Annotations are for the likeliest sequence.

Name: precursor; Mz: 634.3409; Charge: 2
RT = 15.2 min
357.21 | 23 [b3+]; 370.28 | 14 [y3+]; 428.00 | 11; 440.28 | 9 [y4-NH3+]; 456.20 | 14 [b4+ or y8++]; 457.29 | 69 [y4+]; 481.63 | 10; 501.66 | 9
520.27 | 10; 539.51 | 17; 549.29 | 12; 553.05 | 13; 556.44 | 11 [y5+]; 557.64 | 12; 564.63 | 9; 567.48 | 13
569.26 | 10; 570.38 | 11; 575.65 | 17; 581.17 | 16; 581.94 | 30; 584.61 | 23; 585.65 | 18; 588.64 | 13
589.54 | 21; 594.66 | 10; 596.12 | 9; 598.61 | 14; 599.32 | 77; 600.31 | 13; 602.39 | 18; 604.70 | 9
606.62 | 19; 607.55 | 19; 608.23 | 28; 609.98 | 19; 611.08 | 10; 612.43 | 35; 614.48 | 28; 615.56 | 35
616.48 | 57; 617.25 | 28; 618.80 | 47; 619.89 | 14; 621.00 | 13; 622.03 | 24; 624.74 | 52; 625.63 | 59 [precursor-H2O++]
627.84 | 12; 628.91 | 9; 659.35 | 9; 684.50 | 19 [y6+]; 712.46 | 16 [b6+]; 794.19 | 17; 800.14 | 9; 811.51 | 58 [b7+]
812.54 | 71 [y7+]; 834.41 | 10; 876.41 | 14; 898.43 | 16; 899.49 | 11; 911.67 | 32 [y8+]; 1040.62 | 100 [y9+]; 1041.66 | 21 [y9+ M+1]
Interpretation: VQEVQQVSTNK(+8) - near certain, 99%
Modifications: a heavy SILAC label on K11; Chemical formula: C46[13C]6H90N14[15N]2O20; Calculated mass: 1266.6659 Da; Error: +1.0 ppm; Matched intensity: 35%; Backbone bonds with an ion: 7 of 10; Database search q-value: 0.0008; Protein match: Fatty acid synthase (Fasn, P19096); Organism: Mus musculus; Observed mass: 1266.667 Da; Order not shown by the fragments: V1-Q2, T9-K11

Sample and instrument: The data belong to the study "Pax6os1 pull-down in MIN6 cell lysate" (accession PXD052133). Species of origin: Mus musculus. Streptavidin-aptamer tagged RNA bait on streptavidin beads, incubated with SILAC MIN6 lysate (heavy: Pax6os1; light: Slc16a1 3' UTR control), biotin elution; Orbitrap Fusion LC-MS/MS. The sample: strain: MIN6; material: cell lysate; treatment: RNA pull-down; bait: Pax6os1 (heavy) mixed with Slc16a1 3' UTR control (light). Proteins were proteolysed with trypsin. Instrument: Orbitrap Fusion, CID. Fragment m/z values are accurate only to about 0.5.